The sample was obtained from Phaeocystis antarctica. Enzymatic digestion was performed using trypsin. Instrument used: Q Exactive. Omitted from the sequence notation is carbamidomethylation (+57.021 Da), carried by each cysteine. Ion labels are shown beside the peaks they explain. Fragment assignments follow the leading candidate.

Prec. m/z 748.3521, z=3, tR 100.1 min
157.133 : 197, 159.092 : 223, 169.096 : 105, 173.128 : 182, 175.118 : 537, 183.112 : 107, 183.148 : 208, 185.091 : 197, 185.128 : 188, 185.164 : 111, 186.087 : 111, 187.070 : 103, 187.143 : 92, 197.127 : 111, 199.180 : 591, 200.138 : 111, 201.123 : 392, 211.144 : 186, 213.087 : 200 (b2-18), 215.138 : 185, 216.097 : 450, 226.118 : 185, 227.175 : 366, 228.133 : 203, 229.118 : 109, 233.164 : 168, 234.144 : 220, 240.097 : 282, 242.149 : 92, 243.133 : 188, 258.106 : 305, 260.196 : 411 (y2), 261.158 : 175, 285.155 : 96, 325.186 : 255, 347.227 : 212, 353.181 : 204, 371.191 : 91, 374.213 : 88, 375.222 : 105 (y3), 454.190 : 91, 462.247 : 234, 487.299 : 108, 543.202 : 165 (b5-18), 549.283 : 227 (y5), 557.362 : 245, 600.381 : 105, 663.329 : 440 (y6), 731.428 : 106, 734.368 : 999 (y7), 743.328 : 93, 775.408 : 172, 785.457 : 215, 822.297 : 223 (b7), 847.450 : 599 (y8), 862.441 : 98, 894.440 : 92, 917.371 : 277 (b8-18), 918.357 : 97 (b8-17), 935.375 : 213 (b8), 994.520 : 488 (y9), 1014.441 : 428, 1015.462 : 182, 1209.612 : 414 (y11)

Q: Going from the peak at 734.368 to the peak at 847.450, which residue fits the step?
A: Delta = 113.082; match: leucine or isoleucine (L/I) (residue mass 113.084).

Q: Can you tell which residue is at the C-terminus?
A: Lysine (K).

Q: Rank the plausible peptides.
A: ETTNDM(ox)NIVSQFLANSSDLK
Estimated probability: 99%
Runners-up: n/a

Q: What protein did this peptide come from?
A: ATP synthase CF1 delta subunit (atpD, G9FIC3), residues 28 to 47.

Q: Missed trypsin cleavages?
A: The peptide contains none.

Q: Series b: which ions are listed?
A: b7 and b8.

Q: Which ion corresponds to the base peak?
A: It is y7 at m/z 734.368: the last 7 residues (ANSSDLK), charge 1+.